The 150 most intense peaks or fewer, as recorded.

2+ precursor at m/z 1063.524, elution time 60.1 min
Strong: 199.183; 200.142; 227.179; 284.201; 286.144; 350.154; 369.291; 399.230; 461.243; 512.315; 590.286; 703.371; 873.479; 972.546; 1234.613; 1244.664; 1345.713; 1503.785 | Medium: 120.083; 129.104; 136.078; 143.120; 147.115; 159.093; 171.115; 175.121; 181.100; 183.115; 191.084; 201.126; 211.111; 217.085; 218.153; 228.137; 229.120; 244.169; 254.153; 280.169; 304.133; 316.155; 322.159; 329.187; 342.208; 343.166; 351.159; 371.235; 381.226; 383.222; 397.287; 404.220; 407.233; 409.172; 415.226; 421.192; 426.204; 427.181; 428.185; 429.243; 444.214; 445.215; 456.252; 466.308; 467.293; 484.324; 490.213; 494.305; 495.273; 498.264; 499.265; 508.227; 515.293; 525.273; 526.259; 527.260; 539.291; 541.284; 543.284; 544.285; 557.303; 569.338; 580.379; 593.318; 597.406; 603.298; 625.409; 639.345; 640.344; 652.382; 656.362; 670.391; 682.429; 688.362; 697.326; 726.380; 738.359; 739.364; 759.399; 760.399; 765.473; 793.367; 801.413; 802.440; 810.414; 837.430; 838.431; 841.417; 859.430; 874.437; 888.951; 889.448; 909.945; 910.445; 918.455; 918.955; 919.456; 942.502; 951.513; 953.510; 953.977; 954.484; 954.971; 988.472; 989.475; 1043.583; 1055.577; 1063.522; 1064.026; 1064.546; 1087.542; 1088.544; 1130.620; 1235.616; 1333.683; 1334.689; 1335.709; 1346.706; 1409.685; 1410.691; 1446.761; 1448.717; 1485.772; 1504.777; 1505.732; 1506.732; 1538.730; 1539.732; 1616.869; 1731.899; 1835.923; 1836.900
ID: YWASLGDVFVNDAFGTAHR
Posterior probability: 0.99
Chemical formula: C98H136N26O28
Theoretical neutral mass: 2125.0017 Da
Explained intensity: 19%
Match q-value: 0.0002
Order not shown by the fragments: Y1-W2, N11-D12, F14-T16, A17-H18
Fragment assignments:
F immonium	120.083
Y immonium	136.078
W immonium	159.093
y1	175.121
a2	322.159
b2	350.154
b2 iso1	351.159
y3	383.222
b3	421.192
b4-18	490.213
b4	508.227
b5-18	603.298
y6	688.362
y7	759.399
y7 iso1	760.399
b7	793.367
y17^2+	888.951
y17^2+ iso1	889.448
y9	988.472
y9 iso1	989.475
parent^2+	1063.522
parent^2+ iso1	1064.026
y10	1087.542
y10 iso1	1088.544
y11	1234.613
y11 iso1	1235.616
y12	1333.683
y12 iso1	1334.689
y13	1448.717
y14	1505.732
y14 iso1	1506.732

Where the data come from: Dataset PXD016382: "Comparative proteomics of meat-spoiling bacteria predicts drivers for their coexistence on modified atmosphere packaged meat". Sample details: material: bacterial cells; medium: meat simulation medium; time: exponential growth phase. The enzyme used for digestion was trypsin. Instrument: Q Exactive HF-X, HCD.